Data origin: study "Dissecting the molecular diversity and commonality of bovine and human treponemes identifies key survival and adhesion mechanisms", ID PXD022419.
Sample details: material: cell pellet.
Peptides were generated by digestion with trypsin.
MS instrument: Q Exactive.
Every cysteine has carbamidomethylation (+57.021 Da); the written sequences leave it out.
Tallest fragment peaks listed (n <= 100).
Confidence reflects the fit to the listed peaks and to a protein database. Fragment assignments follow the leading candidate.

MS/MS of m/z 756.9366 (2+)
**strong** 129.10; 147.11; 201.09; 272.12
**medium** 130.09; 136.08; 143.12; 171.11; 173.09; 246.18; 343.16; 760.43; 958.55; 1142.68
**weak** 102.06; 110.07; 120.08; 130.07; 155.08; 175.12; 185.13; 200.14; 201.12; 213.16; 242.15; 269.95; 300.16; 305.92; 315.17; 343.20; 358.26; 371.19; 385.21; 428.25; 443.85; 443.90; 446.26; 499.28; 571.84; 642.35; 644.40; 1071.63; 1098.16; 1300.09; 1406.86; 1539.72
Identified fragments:
  147.11 y1 +K
  246.18 y2 +V
  446.26 y4 +EA
  644.40 y6 +VV
  958.55 y9 +AKD
  1071.63 y10 +L
  1142.68 y11 +A
  571.84 y11^2
  201.09 b2 +AE
  272.12 b3 +A
  371.19 b4 +V
  129.10 y1-H2O
  130.09 y1-NH3
  428.25 y4-H2O
  173.09 a2
  343.20 a4
  143.12 internal-AV-CO
  171.11 internal-AV
  185.13 internal-AL
  200.14 internal-AK
  242.15 internal-AVA
  300.16 internal-EAV
  315.17 internal-AKD
  102.06 E immonium
Top hit: AEAVALAKDVVEAVK
ID confidence: 0.99
Modifications: none
Elemental formula: C67H117N17O22
Calculated monoisotopic mass: 1511.8559 Da
Error: +1.8 ppm
Explained intensity: 76%
Cleavages seen: 9 of 14
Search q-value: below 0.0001
Measured neutral mass: 1511.859 Da
Order not shown by the fragments: A1-E2, A7-D9, E12-A13